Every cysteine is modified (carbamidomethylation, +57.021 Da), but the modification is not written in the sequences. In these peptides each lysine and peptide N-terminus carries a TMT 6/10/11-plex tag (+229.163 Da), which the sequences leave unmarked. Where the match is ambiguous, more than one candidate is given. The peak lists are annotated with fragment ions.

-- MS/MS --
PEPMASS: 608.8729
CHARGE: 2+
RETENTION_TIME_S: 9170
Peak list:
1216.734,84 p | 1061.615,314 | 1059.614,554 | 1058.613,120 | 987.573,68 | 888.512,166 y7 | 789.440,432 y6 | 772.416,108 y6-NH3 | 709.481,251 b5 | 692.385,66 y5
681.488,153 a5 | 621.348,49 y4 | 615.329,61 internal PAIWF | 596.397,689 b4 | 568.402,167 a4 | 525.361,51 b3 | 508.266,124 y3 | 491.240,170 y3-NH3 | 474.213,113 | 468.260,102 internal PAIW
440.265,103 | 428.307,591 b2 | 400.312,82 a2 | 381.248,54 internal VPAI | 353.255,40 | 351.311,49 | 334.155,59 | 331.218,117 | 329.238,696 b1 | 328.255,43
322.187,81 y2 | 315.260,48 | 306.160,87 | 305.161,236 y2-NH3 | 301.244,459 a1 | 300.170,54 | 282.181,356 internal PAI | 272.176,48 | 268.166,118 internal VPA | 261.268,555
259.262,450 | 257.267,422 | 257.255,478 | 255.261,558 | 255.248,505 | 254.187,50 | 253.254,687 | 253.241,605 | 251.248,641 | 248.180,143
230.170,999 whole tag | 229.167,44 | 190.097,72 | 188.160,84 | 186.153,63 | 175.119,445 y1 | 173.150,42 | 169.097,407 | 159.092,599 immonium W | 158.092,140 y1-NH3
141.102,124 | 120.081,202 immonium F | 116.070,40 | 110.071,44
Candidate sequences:
1) VVPAIWFR: 0.99
Formula: C58[13C]4H94N13[15N]O11
Calculated monoisotopic mass: 1215.7331 Da
Precursor error: -1.5 ppm
Matched intensity: 50%
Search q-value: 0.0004
Source protein: Endoplasmic reticulum-Golgi intermediate compartment protein 1 (MGAL_10B013827, A0A8B6EDP9)
Protein positions: 225-232
Protein's organism: Mytilus galloprovincialis
Precursor neutral mass: 1215.731 Da

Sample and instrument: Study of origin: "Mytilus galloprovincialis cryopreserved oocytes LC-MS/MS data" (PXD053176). Material from Mytilus galloprovincialis was analysed. The sample: material: oocytes; multiplexed conditions: seawater control, DMSO 1.5 M, ethylene glycol 1.5 M, each cryoprotectant with flash freezing or monitored slow freezing; fraction: 8. Cleaved with trypsin. These spectra were measured on LTQ Orbitrap Elite.